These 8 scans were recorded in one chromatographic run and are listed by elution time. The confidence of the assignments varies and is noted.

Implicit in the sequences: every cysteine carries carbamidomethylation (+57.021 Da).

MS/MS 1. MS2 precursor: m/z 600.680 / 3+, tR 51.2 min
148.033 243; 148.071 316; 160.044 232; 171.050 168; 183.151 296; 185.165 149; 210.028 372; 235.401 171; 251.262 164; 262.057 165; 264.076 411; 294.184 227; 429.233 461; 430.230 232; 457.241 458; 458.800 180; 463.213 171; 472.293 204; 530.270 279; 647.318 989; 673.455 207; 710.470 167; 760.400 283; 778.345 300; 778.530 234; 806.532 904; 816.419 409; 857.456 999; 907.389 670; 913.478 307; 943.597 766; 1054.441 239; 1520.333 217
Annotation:
- 647.318: y6
- 760.400: y7 +L
- 857.456: y8 +P
- 429.233: y8++
- 806.532: b7
- 943.597: b8 +H
- 472.293: b8++
- 185.165: a2
Possible identities:
1) LVQRPVIHPLSSPSNR - high
Backbone bonds with an ion: 4 of 15
Residues the ladder does not order: L1-I7, S11-R16

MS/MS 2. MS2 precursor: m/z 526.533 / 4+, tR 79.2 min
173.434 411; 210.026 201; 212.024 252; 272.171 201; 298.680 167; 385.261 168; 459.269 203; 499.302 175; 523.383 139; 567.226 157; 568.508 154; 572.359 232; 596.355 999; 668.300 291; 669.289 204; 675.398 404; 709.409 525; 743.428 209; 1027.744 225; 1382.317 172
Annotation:
- 272.171: y2 +PR
- 385.261: y3 +L
- 499.302: y4 +N
- 596.355: y5 +P
- 298.680: y5++
- 743.428: y6 +F
- 709.409: y12++
- 668.300: b6-H2O
- 669.289: b6-NH3
- 675.398: internal PRPPVQ
Possible identities:
1) QKENADPRPPVQFPNLPR - high
Backbone bonds with an ion: 6 of 17
Residues the ladder does not order: Q1-D6, P7-Q12, P17-R18

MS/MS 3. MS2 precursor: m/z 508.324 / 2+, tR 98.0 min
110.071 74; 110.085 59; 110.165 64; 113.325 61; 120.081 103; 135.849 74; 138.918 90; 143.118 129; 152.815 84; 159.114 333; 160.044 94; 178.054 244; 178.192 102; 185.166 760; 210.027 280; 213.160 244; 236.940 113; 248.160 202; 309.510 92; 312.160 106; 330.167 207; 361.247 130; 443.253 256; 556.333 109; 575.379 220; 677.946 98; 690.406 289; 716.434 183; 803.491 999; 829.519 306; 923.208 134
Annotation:
- 248.160: y2 +TK
- 361.247: y3 +I
- 575.379: y5 +TL
- 690.406: y6 +D
- 803.491: y7 +I
- 213.160: b2 +VI
- 185.166: a2
- 330.167: internal IDT
- 443.253: internal IIDT
Possible identities:
1) VIIDTLITK - very high
Backbone bonds with an ion: 5 of 8
Residues the ladder does not order: V1-I2, T5-L6, T8-K9

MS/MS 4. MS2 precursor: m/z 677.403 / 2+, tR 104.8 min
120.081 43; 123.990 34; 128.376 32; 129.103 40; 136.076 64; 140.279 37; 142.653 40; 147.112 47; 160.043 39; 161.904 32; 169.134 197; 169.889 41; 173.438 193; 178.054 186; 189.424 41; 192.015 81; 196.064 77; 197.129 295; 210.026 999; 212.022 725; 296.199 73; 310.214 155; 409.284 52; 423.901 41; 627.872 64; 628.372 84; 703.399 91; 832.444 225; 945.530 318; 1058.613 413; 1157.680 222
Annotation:
- 147.112: y1 +K
- 703.399: y6
- 832.444: y7 +E
- 945.530: y8 +L
- 1058.613: y9 +L
- 1157.680: y10 +V
- 627.872: y11++ +P
- 197.129: b2 +VP
- 296.199: b3 +V
- 409.284: b4 +L
- 129.103: y1-H2O
- 169.134: a2
- 310.214: internal PVL
- 628.372: y11++ iso1
Possible identities:
1) VPVLLEEQSIVK - very high
Backbone bonds with an ion: 7 of 11
Residues the ladder does not order: E7-V11

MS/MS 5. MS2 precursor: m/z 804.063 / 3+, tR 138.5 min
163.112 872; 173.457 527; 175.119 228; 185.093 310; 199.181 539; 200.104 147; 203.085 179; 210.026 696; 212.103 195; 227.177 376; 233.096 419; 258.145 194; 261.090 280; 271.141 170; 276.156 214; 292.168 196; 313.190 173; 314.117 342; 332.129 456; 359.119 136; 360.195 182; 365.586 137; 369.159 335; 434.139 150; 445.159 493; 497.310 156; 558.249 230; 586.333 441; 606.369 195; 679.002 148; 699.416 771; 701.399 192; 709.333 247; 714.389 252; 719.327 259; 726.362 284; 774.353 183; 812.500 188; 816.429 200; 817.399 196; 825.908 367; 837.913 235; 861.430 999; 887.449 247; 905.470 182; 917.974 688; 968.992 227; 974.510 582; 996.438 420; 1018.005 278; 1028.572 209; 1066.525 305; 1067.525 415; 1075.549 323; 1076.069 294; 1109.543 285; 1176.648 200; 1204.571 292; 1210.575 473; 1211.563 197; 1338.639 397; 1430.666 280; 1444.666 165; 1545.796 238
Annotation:
- 276.156: y2 +EK
- 719.327: y6
- 996.438: y8 +NY
- 1210.575: y10 +TI
- 1338.639: y11 +Q
- 726.362: y12++ +L
- 825.908: y14++ +QA
- 861.430: y15++ +A
- 917.974: y16++ +I
- 974.510: y17++ +L
- 1075.549: y19++ +AM
- 261.090: b2 +EM
- 332.129: b3 +A
- 258.145: y2-H2O
- 817.399: y14-NH3++
- 314.117: b3-H2O
- 445.159: b4-H2O
- 558.249: b5-H2O
- 233.096: a2
- 199.181: internal LI-CO
- 200.104: internal AQ
- 203.085: internal MA
- 227.177: internal LI
- 271.141: internal AQA
- 313.190: internal IAQ
Possible identities:
1) EMAMLIAQALQTINYGRDDEK - very high
Backbone bonds with an ion: 12 of 20
Residues the ladder does not order: E1-M2, Q8-A9, T12-I13, N14-Y15, G16-D19, E20-K21

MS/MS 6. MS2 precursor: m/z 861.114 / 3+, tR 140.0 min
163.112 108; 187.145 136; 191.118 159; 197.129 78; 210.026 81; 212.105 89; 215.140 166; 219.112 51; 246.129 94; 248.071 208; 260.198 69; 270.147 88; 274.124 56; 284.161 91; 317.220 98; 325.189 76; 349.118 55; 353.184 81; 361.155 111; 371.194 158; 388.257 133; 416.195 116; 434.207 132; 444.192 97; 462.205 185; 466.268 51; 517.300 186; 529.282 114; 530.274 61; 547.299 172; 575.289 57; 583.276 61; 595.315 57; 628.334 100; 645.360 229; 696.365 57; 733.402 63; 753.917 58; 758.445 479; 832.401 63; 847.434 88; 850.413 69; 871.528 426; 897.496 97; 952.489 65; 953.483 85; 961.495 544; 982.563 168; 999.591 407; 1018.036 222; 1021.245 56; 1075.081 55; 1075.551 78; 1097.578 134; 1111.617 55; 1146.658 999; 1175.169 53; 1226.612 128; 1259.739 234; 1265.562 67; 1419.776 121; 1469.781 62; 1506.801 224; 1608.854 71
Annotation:
- 260.198: y2 +LK
- 547.299: y5 +SEA
- 733.402: y6 +W
- 847.434: y7 +N
- 1097.578: y9 +HL
- 1226.612: y10 +E
- 961.495: y16++
- 219.112: b2 +AF
- 434.207: b4 +NT
- 1018.036: b17++
- 530.274: y5-NH3
- 952.489: y16-H2O++
- 416.195: b4-H2O
- 529.282: b5-H2O
- 191.118: a2
- 325.189: internal LPN
- 583.276: internal PNLEE
Possible identities:
1) AFNTLLPNLEEIEHLNWSEALK - high
Backbone bonds with an ion: 9 of 21
Residues the ladder does not order: A1-F2, N3-T4, P7-I12, H14-L15, S18-A20, L21-K22

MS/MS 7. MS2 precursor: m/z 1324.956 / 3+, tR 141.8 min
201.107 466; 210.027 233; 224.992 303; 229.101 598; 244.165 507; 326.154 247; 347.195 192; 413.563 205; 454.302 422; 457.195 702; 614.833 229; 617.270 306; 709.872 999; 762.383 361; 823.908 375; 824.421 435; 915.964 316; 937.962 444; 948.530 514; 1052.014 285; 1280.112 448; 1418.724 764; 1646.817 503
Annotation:
- 244.165: y2 +PK
- 454.302: y4 +PL
- 948.530: y8
- 1418.724: y13
- 709.872: y13++
- 1646.817: y15 +PM
- 823.908: y15++
- 937.962: y17++ +PM
- 1052.014: y19++ +PM
- 1280.112: y23++
- 617.270: b8-H2O
- 201.107: internal PM-CO
- 229.101: internal PM
- 326.154: internal PMP
- 457.195: internal PMPM
Possible identities:
1) GGSGGFTAPVGGPDGTVPMPMPMPMPMPSANTPFSYPLPK - low

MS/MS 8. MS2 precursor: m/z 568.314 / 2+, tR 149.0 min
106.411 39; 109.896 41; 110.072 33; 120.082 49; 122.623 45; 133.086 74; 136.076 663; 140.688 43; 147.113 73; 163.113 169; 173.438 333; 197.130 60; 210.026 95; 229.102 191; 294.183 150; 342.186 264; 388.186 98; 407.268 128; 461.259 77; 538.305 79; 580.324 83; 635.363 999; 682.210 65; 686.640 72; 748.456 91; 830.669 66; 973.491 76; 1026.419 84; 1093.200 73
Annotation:
- 147.113: y1 +K
- 294.183: y2 +F
- 407.268: y3 +L
- 538.305: y4 +M
- 635.363: y5 +P
- 748.456: y6 +L
- 388.186: b3 +[Gln->pyro-Glu]-QLY
- 580.324: b5-H2O
- 197.130: a2
- 229.102: internal PM
- 342.186: internal LPM
- 120.082: Imm-F
- 136.076: Imm-Y
Possible identities:
1) [Gln->pyro-Glu]-QLYLPMLFK - very high
Backbone bonds with an ion: 6 of 8
Residues the ladder does not order: Q1-Y3

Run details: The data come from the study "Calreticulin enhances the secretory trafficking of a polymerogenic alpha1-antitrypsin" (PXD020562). Organism: Homo sapiens. The sample: strain: Huh7.5; material: hepatoma cells; treatment: transfected with eYFP-ATZ; extract: GFP-Trap pull-down of eYFP-ATZ. Protease used: trypsin. Fragmentation method: HCD.